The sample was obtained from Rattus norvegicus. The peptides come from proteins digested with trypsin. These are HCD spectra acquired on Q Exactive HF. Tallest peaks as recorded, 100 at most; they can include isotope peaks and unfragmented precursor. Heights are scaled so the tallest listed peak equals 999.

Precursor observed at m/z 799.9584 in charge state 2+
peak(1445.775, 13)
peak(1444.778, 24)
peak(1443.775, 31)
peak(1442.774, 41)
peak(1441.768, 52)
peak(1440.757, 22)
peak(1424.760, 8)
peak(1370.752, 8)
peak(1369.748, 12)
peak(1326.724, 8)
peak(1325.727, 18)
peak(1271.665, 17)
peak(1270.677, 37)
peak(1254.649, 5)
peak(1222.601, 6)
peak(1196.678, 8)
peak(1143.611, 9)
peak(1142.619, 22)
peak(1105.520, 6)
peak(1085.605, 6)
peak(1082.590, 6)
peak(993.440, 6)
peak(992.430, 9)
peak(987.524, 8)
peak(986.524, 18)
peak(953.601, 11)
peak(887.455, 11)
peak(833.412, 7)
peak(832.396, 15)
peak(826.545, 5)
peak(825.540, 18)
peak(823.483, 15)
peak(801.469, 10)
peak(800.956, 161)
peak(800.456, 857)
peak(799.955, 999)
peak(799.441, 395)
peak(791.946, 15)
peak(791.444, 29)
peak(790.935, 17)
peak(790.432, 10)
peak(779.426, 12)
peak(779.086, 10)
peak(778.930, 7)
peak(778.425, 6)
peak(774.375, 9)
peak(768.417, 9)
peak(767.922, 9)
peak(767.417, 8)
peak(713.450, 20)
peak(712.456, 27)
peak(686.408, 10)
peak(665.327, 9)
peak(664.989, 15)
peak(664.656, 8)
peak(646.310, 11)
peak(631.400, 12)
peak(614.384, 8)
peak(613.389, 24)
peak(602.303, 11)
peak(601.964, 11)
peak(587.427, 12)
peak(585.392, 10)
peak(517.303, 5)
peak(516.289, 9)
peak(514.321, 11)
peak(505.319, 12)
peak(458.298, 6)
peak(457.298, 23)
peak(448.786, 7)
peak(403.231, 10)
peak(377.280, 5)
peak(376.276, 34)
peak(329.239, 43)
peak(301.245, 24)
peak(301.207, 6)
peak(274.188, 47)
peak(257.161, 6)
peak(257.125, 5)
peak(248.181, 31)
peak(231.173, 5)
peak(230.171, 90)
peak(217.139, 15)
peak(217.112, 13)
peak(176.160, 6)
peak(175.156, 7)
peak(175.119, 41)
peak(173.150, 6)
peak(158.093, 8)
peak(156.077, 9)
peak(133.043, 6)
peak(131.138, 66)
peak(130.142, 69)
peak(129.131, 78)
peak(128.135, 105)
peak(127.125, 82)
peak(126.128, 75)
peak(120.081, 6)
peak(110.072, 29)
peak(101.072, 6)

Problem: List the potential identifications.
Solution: (+229.16)-VQGVVLQGGEEVR, 0.99

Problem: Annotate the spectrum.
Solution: 175.119 -> y1 | 274.188 -> y2 | 403.231 -> y3 | 646.310 -> y6 | 774.375 -> y7 | 887.455 -> y8 | 986.524 -> y9 | 1085.605 -> y10 | 1142.619 -> y11 | 1270.677 -> y12 | 329.239 -> b1 | 457.298 -> b2 | 514.321 -> b3 | 613.389 -> b4 | 712.456 -> b5 | 825.540 -> b6 | 953.601 -> b7 | 1196.678 -> b10 | 1325.727 -> b11 | 158.093 -> y1-17 | 257.161 -> y2-17 | 301.245 -> a1 | 585.392 -> a4 | 791.444 -> p-17^2 | 799.955 -> p^2 | 101.072 -> immonium Q | 230.171 -> intact tag | 126.128 -> reporter | 127.125 -> reporter | 128.135 -> reporter | 129.131 -> reporter | 130.142 -> reporter | 131.138 -> reporter | 231.173 -> intact tag 13C | 458.298 -> b2 13C | 791.946 -> p-17^2 13C | 800.456 -> p^2 13C | 800.956 -> p^2 13C2 | 826.545 -> b6 13C | 987.524 -> y9 13C | 1326.724 -> b11 13C

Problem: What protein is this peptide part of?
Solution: Pyridine nucleotide-disulfide oxidoreductase domain-containing protein 2 (Pyroxd2, Q68FT3), residues 322 to 334.

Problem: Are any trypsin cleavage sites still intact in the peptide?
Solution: No.